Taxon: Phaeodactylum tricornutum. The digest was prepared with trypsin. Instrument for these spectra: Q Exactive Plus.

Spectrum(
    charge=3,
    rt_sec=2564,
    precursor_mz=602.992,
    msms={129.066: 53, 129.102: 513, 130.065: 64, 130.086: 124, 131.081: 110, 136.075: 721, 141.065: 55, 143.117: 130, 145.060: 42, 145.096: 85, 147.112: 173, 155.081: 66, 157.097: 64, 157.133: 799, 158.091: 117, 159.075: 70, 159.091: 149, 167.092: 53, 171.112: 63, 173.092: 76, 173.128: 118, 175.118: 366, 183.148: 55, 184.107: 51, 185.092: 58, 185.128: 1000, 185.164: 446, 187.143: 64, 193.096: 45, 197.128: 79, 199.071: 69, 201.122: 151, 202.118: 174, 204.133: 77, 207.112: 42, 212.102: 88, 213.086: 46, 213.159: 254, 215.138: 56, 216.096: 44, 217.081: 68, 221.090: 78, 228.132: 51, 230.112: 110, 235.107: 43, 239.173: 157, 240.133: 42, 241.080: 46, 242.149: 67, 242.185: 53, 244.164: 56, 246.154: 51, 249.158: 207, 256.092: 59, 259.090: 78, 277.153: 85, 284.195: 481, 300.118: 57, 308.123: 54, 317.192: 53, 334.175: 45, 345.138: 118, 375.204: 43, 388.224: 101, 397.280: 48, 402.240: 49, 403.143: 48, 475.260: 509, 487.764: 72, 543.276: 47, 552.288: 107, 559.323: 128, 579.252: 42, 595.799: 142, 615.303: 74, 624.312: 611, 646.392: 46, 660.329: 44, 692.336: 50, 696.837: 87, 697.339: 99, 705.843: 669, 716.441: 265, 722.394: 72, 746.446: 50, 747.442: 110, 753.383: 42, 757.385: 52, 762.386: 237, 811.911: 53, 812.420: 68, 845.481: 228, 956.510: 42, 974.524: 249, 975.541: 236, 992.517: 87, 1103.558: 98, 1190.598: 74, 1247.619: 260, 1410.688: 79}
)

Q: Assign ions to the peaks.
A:
* 185.128 = b2+
* 157.133 = a2+
* 136.075 = immonium Y
* 705.843 = y13++
* 624.312 = y12++
* 475.260 = y5+
* 284.195 = b3+
* 185.164 = internal LV-CO
* 175.118 = y1+
* 716.441 = y7+
* 1247.619 = y12+
* 213.159 = internal LV
* 974.524 = y9+
* 762.386 = y14++
* 845.481 = y8+
* 249.158 = internal LY-CO
* 595.799 = y11++
* 158.091 = y1-NH3+
* 131.081 = internal SA-CO
* 230.112 = internal SAA
* 552.288 = y10++
* 388.224 = y4+
* 697.339 = y13-NH3++
* 1103.558 = y10+
* 212.102 = internal SAA-H2O
* 696.837 = y13-H2O++
* 277.153 = internal LY
* 1410.688 = y13+
* 259.090 = internal EE
* 221.090 = internal YG
* 1190.598 = y11+
* 615.303 = y12-H2O++
* 487.764 = y9++
* 159.075 = internal SA
* 199.071 = internal SE-H2O
* 217.081 = internal SE
* 141.065 = internal SA-H2O
* 308.123 = internal YGS
* 317.192 = y3+
* 242.185 = internal LK
* 811.911 = y15++
* 246.154 = y2+
* 397.280 = b4+
* 403.143 = internal GSEE
* 543.276 = y10-H2O++
* 241.080 = internal EE-H2O
* 193.096 = internal YG-CO
* 334.175 = internal LYG
* 145.060 = internal GS
* 753.383 = y14-H2O++
* 956.510 = y9-H2O+

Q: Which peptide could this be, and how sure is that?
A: ALVLYGSEEELKSAAAR 0.99

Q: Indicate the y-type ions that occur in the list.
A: y1, y2, y3, y4, y5, y7, y8, y9, y10, y11, y12, y13, y14 and y15.

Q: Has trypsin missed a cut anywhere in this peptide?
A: 1, on the C-terminal side of K12.

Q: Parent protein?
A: Uncharacterized protein (PTTT1_LOCUS1625, A0A8J9SXA5), residues 4 to 20.

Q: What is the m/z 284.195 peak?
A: At m/z 284.195: b3+, corresponding to the first 3 residues (ALV), charge 1+.